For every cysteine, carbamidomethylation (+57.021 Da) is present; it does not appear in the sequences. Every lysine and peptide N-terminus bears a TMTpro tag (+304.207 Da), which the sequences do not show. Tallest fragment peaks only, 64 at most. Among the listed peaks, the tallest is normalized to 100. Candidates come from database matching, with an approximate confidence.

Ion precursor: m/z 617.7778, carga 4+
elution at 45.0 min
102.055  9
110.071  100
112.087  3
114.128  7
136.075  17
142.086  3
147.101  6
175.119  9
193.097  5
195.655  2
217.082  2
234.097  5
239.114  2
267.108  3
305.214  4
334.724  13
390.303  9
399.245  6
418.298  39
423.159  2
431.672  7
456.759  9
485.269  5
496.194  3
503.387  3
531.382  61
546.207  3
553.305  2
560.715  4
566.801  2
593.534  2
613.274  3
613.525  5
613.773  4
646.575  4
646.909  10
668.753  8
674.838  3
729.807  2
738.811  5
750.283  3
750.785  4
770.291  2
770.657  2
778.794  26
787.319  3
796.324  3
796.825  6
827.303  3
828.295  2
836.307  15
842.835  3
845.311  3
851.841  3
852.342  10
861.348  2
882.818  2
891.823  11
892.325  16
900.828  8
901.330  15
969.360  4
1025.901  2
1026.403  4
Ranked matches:
* IIHEDGYSEEECRQY(ph)R [99%]
Share of listed intensity explained: 84% | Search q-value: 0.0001 | Source protein: Guanine nucleotide-binding protein G(i) subunit alpha-2 (GNAI2, P04899) | Position in protein: 55-70 | Protein's organism: Homo sapiens | Measured neutral mass: 2467.082 Da | Order taken from the database: S8-E9, C12-R13, Q14-Y15
Fragment annotation:
| m/z | ion |
|---|---|
| 102.055 | immonium E |
| 110.071 | immonium H |
| 112.087 | immonium R-NH3 |
| 136.075 | immonium Y |
| 175.119 | y1 |
| 217.082 | internal-SE |
| 239.114 | internal-HE-CO |
| 267.108 | internal-HE |
| 305.214 | cleaved tag |
| 334.724 | b3^2 |
| 390.303 | a1 |
| 399.245 | b4^2 |
| 418.298 | b1 |
| 423.159 | y5-NH3^2 |
| 431.672 | y5^2 |
| 456.759 | b5^2 |
| 485.269 | b6^2 |
| 496.194 | y6^2 |
| 503.387 | a2 |
| 531.382 | b2 |
| 546.207 | y3 |
| 560.715 | y7^2 |
| 566.801 | b7^2 |
| 613.274 | p-H2O^4 |
| 613.525 | p-NH3^4 |
| 613.773 | p-NH3^4 iso1 |
| 646.575 | y14^3 |
| 668.753 | y9^2 |
| 674.838 | b9^2 |
| 750.283 | y10^2 |
| 750.785 | y10^2 iso1 |
| 778.794 | y11^2 |
| 827.303 | y12-H2O^2 |
| 836.307 | y12^2 |
| 845.311 | y5-NH3 |
| 891.823 | y13-H2O^2 |
| 892.325 | y13-H2O^2 iso1 |
| 900.828 | y13^2 |
| 901.330 | y13^2 iso1 |
| 969.360 | y14^2 |
| 1025.901 | y15^2 |
| 1026.403 | y15^2 iso1 |

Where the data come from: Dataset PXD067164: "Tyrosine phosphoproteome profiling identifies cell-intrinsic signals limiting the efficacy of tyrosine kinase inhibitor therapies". Sampled organism(s): Homo sapiens. Proteins were proteolysed with trypsin. Fragmentation was carried out by HCD, with Orbitrap Exploris 480 as the instrument.